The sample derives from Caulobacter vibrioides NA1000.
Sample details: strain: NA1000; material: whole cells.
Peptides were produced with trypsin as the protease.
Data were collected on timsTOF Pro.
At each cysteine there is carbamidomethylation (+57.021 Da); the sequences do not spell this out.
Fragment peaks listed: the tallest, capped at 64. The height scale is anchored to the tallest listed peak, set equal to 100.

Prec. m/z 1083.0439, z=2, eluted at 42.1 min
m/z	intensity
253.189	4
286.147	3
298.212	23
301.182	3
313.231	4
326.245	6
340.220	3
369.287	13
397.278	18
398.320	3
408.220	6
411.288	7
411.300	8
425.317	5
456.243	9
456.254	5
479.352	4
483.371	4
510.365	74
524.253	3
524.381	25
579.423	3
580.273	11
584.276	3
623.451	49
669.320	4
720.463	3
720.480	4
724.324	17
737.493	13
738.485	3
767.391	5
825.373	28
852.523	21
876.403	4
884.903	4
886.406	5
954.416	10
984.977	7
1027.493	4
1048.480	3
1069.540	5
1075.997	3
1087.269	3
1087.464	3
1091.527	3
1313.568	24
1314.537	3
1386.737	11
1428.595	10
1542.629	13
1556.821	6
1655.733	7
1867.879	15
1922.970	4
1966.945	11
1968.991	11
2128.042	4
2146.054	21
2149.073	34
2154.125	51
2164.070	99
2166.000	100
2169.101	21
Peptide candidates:
* VVVVLINDPDFETGSGDFGGK (99%)
Modified residues: none
Bond coverage: 12 of 20
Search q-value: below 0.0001
Source protein: M28-family zinc peptidase (CCNA_03205, A0A0H3CE84)
Taxon: Caulobacter vibrioides
Precursor neutral mass: 2164.073 Da
Peak assignments:
298.21: b3
326.25: internal VLI
369.29: a4
397.28: b4
408.22: y4
411.30: internal VVVL
456.24: internal LIND
510.37: b5
580.27: y6
623.45: b6
720.46: b7-NH3
724.32: y8
737.49: b7
825.37: y9
852.52: b8
876.40: y17-NH3 2+
884.90: y17 2+
954.42: y10
1313.57: y13
1428.60: y14
1542.63: y15
1655.73: y16
1867.88: y18
1966.95: y19